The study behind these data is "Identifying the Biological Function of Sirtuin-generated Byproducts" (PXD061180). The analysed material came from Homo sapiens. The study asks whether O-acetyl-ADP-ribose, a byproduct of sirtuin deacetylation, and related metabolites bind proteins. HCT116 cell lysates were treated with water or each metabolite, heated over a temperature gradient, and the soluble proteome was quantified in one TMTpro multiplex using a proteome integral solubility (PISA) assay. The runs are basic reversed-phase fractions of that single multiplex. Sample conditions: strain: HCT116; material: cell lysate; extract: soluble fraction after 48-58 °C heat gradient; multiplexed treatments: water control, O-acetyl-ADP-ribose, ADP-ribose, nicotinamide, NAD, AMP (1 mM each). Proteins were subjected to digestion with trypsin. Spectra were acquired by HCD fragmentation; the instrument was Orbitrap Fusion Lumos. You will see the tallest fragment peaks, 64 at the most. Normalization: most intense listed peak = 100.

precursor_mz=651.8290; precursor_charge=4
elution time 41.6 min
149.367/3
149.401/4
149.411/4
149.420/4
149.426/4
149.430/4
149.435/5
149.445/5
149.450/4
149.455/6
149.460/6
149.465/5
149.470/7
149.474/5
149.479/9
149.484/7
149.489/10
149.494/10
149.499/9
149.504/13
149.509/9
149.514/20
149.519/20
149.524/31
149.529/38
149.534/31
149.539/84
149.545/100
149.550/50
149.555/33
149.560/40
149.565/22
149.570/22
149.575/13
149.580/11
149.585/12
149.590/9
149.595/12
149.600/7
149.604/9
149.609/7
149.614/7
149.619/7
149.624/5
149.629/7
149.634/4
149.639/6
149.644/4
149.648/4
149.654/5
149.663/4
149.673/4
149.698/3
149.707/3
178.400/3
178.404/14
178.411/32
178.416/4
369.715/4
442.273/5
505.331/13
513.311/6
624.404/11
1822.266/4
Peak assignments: none
Peptide candidates: unassigned